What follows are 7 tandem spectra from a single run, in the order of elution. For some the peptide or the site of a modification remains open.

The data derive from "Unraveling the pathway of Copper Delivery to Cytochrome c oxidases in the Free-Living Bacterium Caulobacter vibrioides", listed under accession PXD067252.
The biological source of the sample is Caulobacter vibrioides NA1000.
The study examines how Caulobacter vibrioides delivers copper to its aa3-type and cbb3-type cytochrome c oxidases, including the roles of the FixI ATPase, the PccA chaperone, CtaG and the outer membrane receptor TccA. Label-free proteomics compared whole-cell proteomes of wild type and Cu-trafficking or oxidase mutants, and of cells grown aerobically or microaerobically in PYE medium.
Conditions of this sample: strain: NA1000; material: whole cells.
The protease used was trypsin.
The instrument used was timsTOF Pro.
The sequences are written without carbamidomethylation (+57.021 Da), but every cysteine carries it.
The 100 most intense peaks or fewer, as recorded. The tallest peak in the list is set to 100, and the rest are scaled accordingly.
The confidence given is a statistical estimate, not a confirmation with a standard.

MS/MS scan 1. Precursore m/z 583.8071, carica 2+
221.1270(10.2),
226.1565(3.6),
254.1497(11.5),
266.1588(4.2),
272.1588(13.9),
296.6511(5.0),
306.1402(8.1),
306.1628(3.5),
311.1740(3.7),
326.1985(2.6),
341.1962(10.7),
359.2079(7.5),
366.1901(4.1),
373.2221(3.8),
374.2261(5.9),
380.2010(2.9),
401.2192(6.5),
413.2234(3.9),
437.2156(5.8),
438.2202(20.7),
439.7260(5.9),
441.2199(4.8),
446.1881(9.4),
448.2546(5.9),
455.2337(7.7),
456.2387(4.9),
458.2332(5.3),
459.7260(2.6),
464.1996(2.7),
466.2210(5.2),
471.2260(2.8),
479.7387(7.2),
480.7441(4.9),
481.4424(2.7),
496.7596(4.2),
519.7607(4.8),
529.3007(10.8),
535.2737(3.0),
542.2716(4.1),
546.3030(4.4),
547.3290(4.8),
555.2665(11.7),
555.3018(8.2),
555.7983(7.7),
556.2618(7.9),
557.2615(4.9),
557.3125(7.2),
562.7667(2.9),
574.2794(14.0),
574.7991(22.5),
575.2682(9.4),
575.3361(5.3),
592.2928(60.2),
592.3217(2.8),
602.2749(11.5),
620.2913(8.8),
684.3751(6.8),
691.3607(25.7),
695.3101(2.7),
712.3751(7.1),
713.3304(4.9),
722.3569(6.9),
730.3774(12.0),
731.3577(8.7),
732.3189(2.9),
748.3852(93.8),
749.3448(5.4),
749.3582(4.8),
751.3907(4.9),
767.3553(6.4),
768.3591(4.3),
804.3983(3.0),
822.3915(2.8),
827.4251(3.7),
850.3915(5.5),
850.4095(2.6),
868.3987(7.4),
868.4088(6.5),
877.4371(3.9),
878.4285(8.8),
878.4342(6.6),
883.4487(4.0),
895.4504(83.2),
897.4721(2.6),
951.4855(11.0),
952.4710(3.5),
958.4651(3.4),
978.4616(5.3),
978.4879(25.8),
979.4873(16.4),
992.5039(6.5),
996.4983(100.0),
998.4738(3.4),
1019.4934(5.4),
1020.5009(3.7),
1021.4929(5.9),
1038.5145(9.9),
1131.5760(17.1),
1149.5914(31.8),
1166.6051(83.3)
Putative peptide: GLTFGVHNGHK (confident)
Mods: none | Chemical formula: C52H79N17O14 | Calculated mass: 1165.5992 Da | Precursor mass error: +0.3 ppm | Matched intensity: 60% | Observed mass: 1165.600 Da
Ion assignments:
ion	m/z
b3-H2O	254.1497
y2-H2O	266.1588
b3	272.1588
y5²⁺	296.6511
y3	341.1962
b4-H2O	401.2192
FGVH internal	441.2199
HNGH internal	446.1881
y4	455.2337
y4 isotope	456.2387
b5-H2O	458.2332
y10²⁺	555.3018
y10²⁺ isotope	555.7983
b6-H2O	557.3125
p-H2O²⁺	574.7991
y5-NH3	575.2682
y5	592.2928
y6	691.3607
b7	712.3751
y7-NH3	731.3577
y7	748.3852
y8-NH3	878.4285
b9	883.4487
y8	895.4504
y9-H2O	978.4879
y9-H2O isotope	979.4873
y9	996.4983
p	1166.6051

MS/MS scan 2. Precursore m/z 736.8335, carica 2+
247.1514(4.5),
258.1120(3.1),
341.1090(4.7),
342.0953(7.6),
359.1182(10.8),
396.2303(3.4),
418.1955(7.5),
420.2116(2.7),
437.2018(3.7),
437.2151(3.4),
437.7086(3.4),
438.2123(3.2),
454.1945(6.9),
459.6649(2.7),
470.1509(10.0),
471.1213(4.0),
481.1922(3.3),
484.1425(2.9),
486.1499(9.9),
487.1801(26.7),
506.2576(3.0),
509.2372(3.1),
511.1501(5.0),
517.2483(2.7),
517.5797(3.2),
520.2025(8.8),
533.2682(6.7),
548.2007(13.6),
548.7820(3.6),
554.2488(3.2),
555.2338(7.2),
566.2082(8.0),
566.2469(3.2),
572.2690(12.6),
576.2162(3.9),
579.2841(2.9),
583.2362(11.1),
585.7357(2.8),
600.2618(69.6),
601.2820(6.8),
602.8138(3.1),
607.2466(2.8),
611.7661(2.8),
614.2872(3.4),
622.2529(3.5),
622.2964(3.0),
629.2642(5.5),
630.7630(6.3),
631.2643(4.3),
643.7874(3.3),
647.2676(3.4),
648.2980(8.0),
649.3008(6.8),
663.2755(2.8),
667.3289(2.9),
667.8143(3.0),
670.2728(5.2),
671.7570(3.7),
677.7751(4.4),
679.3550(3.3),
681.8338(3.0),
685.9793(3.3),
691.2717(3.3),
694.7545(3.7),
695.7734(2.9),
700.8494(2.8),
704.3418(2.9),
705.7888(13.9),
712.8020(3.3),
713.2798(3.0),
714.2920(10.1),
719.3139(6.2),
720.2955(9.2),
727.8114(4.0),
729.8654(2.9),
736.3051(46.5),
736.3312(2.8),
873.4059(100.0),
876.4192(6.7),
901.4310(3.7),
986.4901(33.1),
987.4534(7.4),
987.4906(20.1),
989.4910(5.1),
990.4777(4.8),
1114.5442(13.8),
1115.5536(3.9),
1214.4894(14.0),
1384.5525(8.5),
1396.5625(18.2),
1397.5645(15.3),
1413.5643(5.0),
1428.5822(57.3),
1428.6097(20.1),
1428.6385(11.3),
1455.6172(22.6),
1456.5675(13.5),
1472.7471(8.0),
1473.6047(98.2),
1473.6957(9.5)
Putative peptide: NN[+0.9840]EQLPQDSAEAR (fairly confident); alternatively N[+0.9840]NEQLPQDSAEAR (doubtful)
The doubt is over which residue is modified.
Mods: deamidation on N2 | Chemical formula: C58H93N19O26 | Calculated mass: 1471.6539 Da | Precursor mass error: -1.0 ppm | Matched intensity: 35% | Observed mass: 1471.652 Da
Ion assignments for the first candidate:
ion	m/z
b3-H2O	341.1090
b3-NH3	342.0953
b3	359.1182
y8²⁺	437.2018
b4-NH3	470.1509
b4	487.1801
y5	533.2682
y10-H2O²⁺	548.7820
a5	572.2690
b5-NH3	583.2362
b5	600.2618
y11²⁺	622.2964
y6	648.2980
y6 isotope	649.3008
y8	873.4059
y9	986.4901
y9 isotope	987.4906
y10	1114.5442
y10 isotope	1115.5536

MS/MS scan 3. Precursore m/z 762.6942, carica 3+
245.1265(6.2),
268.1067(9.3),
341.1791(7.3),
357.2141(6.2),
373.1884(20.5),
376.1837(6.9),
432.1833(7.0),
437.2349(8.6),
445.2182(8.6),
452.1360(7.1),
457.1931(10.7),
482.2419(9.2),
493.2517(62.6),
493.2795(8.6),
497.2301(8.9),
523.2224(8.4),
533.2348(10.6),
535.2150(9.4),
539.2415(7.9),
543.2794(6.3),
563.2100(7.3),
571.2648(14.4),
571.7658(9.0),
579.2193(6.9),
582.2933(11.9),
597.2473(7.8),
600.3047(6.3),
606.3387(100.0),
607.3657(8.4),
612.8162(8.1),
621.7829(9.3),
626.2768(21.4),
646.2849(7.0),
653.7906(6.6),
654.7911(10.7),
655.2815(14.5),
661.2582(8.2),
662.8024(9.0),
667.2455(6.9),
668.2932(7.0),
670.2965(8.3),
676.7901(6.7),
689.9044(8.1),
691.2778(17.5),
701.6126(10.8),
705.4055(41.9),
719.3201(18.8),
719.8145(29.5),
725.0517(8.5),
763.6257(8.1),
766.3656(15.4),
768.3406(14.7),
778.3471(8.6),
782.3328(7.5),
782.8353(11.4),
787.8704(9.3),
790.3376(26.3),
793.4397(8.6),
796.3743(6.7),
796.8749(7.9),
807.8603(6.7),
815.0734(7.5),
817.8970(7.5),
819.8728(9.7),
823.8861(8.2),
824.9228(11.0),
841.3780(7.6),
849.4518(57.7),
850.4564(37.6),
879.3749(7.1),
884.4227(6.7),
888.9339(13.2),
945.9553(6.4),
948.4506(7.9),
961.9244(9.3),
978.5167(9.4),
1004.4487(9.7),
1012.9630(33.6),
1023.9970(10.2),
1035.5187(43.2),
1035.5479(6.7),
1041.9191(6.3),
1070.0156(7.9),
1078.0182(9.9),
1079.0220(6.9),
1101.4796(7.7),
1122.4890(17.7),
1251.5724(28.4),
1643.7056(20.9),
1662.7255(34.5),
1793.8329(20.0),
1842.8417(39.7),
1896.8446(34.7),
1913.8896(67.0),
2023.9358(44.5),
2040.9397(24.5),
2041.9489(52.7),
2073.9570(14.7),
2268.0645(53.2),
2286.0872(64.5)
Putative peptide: MLQAANHQGGN[+0.9840]QGEGSVLGGFGR (tentative); alternatively MLQAANHQ[+0.9840]GGNQGEGSVLGGFGR (doubtful); alternatively MLQAANHQGGNQ[+0.9840]GEGSVLGGFGR (doubtful)
The doubt is over which residue is modified.
Observed mass: 2285.061 Da
Ion assignments for the first candidate:
ion	m/z
GSVL internal	357.2141
b3	373.1884
y5	493.2517
y12²⁺	582.2933
y6	606.3387
b12²⁺	626.2768
b13-NH3²⁺	646.2849
b13²⁺	654.7911
y7	705.4055
b14²⁺	719.3201
b7	766.3656
b16-H2O²⁺	782.3328
b16-NH3²⁺	782.8353
y9	849.4518
y9 isotope	850.4564
y20-H2O²⁺	948.4506
y10	978.5167
y21-NH3²⁺	1012.9630
y11	1035.5187
y22²⁺	1078.0182
b12	1251.5724
b17-H2O	1662.7255
b18	1793.8329
y19	1842.8417
y20-NH3	1896.8446
y20	1913.8896
y21-H2O	2023.9358
y21	2041.9489

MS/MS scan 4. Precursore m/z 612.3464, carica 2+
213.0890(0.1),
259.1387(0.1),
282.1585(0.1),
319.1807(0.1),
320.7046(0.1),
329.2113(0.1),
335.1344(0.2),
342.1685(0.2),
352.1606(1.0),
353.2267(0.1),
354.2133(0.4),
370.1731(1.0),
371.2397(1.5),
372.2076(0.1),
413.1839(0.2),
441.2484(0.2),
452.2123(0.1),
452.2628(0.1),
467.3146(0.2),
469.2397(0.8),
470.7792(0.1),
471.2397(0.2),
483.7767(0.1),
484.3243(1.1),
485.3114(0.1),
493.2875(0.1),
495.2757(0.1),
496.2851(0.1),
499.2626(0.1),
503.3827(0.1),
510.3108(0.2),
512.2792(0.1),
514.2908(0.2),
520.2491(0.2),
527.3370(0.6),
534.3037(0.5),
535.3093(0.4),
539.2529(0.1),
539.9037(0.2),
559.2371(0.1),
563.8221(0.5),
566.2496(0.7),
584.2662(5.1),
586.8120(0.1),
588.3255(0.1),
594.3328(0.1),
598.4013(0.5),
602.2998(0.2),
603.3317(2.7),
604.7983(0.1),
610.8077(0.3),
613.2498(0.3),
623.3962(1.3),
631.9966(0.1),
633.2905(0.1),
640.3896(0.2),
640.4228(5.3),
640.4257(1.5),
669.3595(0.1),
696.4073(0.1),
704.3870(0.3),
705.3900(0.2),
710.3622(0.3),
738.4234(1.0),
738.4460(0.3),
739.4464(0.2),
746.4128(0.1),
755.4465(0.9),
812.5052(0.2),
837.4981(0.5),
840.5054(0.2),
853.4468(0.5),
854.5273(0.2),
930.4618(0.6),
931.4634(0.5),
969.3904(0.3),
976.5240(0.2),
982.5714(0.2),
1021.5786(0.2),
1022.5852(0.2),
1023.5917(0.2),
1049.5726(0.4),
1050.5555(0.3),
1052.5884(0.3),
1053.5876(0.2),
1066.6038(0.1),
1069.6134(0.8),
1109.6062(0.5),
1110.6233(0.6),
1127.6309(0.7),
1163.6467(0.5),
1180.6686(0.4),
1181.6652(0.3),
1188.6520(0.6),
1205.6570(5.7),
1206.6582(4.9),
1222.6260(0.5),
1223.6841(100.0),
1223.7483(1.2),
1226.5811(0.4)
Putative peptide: PGSQVDIRPVR (tentative)
Observed mass: 1222.678 Da
Ion assignments:
ion	m/z
b4-H2O	352.1606
y3-H2O	353.2267
y3-NH3	354.2133
b4	370.1731
y3	371.2397
a5	441.2484
b5-NH3	452.2123
b5	469.2397
y4-NH3	510.3108
y4	527.3370
y10²⁺	563.8221
b6-H2O	566.2496
b6	584.2662
p-H2O²⁺	603.3317
y5-NH3	623.3962
y5	640.4257
y6-NH3	738.4234
y6	755.4465
y7-NH3	837.4981
b8	853.4468
y7	854.5273
y8	982.5714
a10	1021.5786
a10 isotope	1022.5852
a10 2nd isotope	1023.5917
b10	1049.5726
y9-NH3	1052.5884
y9-NH3 isotope	1053.5876
y9	1069.6134
y10-NH3	1109.6062
p	1223.6841

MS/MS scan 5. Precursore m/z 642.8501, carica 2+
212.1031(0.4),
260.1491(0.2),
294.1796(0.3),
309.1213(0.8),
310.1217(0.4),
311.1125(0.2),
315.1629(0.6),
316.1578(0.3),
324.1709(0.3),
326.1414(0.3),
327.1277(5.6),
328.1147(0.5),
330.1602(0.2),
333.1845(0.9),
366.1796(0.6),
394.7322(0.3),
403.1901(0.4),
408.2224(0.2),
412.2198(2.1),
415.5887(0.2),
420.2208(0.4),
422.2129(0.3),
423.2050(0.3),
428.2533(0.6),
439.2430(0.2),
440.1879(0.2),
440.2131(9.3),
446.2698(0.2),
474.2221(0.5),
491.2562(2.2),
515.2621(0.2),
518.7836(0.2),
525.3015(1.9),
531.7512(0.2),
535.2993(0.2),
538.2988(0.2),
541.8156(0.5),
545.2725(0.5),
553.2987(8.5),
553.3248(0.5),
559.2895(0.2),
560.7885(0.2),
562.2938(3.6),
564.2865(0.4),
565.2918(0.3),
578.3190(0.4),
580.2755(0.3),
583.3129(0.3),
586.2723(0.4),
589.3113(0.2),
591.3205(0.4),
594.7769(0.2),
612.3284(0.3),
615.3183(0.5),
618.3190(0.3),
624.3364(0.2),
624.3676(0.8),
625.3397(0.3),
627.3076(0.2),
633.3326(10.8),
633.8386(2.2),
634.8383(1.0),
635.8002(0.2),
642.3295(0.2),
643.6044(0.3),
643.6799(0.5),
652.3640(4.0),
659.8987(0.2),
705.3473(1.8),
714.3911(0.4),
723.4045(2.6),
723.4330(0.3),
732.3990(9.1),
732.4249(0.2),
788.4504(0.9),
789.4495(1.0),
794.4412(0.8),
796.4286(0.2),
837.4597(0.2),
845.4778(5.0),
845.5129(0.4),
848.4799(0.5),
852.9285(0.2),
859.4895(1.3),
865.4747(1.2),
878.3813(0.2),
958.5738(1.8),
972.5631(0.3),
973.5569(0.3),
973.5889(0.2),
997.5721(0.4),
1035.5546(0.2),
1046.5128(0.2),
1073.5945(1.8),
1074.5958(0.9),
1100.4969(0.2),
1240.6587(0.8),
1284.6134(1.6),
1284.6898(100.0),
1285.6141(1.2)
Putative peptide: QT[-18.0106]DLLVAAASTGR (fairly confident)
Mods: dehydration on T2 | Chemical formula: C54H93N17O19 | Calculated mass: 1283.6834 Da | Precursor mass error: +1.8 ppm | Matched intensity: 86% | Observed mass: 1283.686 Da
Ion assignments:
ion	m/z
b2	212.1031
b3-H2O	309.1213
y3-NH3	316.1578
b3	327.1277
y3	333.1845
y4-NH3	403.1901
a4	412.2198
y4	420.2208
b4	440.2131
y5-NH3	474.2221
y5	491.2562
a5	525.3015
y6-NH3	545.2725
b5	553.2987
y6	562.2938
y7-H2O	615.3183
a6	624.3676
y7	633.3326
b6	652.3640
y8-H2O	714.3911
b7	723.4045
y8	732.3990
b8	794.4412
y9	845.4778
b9	865.4747
y10	958.5738
b11-H2O	1035.5546
y11	1073.5945
y11 isotope	1074.5958
p	1284.6898

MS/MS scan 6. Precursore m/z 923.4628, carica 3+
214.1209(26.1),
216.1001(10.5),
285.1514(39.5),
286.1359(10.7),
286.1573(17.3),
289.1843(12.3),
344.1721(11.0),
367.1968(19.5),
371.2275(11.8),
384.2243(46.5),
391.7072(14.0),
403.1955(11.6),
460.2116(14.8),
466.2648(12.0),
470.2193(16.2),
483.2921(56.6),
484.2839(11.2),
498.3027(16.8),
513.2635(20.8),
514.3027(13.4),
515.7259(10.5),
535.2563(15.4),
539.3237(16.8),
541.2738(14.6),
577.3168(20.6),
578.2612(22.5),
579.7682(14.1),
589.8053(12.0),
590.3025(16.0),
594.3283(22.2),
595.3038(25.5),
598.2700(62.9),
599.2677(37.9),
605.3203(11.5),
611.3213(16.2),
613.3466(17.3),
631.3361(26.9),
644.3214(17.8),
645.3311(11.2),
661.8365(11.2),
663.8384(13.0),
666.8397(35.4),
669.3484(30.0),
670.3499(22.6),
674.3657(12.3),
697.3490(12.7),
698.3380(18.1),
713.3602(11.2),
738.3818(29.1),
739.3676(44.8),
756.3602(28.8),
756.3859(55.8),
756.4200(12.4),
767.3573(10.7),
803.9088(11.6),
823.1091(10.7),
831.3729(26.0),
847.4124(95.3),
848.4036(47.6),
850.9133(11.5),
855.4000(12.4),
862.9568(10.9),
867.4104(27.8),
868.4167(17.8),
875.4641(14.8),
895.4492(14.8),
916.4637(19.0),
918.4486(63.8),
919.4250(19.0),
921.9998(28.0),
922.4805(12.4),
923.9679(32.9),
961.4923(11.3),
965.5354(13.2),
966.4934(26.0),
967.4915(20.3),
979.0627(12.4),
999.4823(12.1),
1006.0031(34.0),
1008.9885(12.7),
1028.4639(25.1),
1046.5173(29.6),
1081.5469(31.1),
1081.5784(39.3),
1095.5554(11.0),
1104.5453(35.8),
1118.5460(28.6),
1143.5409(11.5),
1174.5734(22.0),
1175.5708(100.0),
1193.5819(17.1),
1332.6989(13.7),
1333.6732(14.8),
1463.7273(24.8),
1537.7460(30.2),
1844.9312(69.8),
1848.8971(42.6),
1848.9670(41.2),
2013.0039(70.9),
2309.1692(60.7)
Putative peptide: VNAVVQ[+0.9840]GSPLDPATMIGAQASEEQLNK (confident)
Mods: deamidation on Q6 | Chemical formula: C117H194N32O43S | Calculated mass: 2767.3698 Da | Precursor mass error: -1.2 ppm | Matched intensity: 36% | Observed mass: 2767.367 Da
Ion assignments:
ion	m/z
b2	214.1209
b3	285.1514
VQ[+0.9840]G internal	286.1359
b3 isotope	286.1573
b4-NH3	367.1968
b4	384.2243
b5-NH3	466.2648
b5	483.2921
y4-H2O	484.2839
b6-H2O	594.3283
b6-NH3	595.3038
y5	631.3361
y12²⁺	644.3214
b7	669.3484
b7 isotope	670.3499
b8-H2O	738.3818
b8-NH3	739.3676
b8	756.3859
y7	847.4124
y8	918.4486
y9	1046.5173
b11	1081.5469
y22²⁺	1143.5409
y11	1174.5734
b14-H2O	1332.6989
b14-NH3	1333.6732
b15-H2O	1463.7273
y19	2013.0039

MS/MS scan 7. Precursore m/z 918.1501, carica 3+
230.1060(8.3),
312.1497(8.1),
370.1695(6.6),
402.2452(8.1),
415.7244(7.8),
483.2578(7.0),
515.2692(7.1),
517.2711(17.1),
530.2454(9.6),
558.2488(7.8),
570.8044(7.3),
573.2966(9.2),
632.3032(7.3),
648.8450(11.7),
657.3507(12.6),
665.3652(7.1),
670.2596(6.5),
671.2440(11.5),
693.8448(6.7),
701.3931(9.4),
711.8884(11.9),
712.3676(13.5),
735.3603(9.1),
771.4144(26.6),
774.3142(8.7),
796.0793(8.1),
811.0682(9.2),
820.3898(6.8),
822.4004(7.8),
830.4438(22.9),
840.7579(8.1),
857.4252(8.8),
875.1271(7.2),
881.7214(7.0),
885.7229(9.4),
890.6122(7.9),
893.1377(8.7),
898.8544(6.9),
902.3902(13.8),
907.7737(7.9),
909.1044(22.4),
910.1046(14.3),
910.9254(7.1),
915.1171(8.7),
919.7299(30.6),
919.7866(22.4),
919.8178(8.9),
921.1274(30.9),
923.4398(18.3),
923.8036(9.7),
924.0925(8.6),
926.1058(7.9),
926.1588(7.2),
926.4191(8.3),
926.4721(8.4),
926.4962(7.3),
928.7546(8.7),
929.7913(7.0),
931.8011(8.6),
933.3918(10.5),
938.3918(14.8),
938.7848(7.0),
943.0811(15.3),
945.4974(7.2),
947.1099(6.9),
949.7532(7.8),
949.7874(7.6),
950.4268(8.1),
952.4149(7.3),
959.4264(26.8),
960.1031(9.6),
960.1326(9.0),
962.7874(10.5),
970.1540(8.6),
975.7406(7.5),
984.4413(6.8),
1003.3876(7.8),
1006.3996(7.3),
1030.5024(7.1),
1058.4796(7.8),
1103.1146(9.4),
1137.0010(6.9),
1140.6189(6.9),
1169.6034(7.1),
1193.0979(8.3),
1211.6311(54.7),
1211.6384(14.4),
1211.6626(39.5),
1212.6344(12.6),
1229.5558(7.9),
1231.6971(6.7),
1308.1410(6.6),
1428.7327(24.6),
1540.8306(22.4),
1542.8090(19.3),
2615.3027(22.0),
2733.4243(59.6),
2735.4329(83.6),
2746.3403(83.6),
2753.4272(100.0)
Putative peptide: ILKDEAIDELATQTPGNLEALN[+0.9840]NLR (leaning)
Observed mass: 2751.428 Da
Ion assignments:
ion	m/z
y3	402.2452
y7²⁺	415.7244
y4	517.2711
b10²⁺	570.8044
y6	701.3931
b13-H2O²⁺	711.8884
b13-NH3²⁺	712.3676
b14²⁺	771.4144
y7	830.4438
b10	1140.6189
y11	1211.6384
b11	1211.6626
y11 isotope	1212.6344